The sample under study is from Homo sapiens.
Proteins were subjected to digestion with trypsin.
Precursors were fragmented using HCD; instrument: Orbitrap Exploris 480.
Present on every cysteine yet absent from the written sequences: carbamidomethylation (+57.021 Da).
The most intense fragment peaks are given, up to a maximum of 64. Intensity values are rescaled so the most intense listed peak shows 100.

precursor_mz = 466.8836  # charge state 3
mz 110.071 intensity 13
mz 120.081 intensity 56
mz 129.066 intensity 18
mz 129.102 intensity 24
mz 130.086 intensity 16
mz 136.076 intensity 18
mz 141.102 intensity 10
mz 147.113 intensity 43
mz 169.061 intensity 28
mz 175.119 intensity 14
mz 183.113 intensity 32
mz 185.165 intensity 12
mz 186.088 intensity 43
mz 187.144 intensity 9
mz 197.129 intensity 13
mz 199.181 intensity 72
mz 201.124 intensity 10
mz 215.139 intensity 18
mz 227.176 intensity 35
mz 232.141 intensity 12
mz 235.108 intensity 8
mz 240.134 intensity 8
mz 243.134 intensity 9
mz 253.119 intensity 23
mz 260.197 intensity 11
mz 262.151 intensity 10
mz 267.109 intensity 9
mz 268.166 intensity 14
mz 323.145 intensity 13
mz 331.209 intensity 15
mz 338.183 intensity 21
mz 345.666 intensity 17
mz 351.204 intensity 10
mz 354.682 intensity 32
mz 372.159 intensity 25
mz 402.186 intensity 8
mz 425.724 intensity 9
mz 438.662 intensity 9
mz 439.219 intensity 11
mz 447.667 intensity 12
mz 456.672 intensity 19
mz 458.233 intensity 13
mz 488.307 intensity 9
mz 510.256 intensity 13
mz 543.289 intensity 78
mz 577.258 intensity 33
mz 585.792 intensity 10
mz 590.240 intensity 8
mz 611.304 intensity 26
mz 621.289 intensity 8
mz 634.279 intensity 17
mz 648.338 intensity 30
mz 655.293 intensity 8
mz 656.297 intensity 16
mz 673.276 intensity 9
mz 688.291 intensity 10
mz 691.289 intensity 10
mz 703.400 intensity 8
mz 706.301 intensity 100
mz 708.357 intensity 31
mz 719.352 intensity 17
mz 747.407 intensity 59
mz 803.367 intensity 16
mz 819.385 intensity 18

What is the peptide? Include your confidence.
1. TM[Oxidation]HFGTPTAYEK (0.99)

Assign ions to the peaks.
110.071 (Imm-H); 120.081 (Imm-F); 129.102 (y1-H2O); 130.086 (y1-NH3); 136.076 (Imm-Y); 147.113 (y1); 267.109 (b4++); 354.682 (y6++); 439.219 (y3); 510.256 (y4); 590.240 (b5); 611.304 (y5); 673.276 (b6-H2O); 691.289 (b6); 708.357 (y6)

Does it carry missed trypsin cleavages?
No, none.

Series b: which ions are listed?
b4, b5 and b6.